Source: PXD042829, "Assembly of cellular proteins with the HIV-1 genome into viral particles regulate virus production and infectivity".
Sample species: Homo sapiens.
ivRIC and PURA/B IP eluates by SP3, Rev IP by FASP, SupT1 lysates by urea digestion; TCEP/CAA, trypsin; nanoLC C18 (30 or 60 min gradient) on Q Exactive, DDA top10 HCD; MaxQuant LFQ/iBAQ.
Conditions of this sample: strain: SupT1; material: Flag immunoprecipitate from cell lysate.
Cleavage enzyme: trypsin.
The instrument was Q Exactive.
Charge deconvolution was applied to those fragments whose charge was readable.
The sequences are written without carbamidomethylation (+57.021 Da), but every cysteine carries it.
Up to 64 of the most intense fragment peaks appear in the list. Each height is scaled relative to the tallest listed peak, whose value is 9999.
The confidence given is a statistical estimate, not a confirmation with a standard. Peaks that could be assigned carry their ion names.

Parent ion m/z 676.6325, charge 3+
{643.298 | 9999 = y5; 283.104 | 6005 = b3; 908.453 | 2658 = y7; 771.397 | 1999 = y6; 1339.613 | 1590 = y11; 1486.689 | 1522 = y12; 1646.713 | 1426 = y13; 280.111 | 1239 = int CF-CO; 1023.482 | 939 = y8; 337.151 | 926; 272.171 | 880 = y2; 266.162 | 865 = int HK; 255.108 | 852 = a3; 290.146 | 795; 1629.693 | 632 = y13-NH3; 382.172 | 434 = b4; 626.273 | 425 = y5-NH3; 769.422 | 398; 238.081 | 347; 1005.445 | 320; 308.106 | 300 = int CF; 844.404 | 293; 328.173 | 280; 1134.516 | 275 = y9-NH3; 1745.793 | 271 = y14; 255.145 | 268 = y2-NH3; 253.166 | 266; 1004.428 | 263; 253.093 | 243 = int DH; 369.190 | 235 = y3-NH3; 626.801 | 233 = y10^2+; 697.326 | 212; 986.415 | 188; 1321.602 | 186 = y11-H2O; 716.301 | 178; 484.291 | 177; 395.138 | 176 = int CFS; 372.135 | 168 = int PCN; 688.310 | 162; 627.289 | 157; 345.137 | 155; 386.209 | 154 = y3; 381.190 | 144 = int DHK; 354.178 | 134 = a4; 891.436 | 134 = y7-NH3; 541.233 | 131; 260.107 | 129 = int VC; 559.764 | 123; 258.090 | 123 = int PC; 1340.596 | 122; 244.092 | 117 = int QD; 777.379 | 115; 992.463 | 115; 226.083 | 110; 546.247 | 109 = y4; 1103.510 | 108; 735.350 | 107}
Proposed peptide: NGQ[Ammonia-loss]VCFSTQDHKPCNPR [low, 40%]; or N[Ammonia-loss]GQVCFSTQDHKPCNPR [very low, 35%]; or something else [very low, 25%]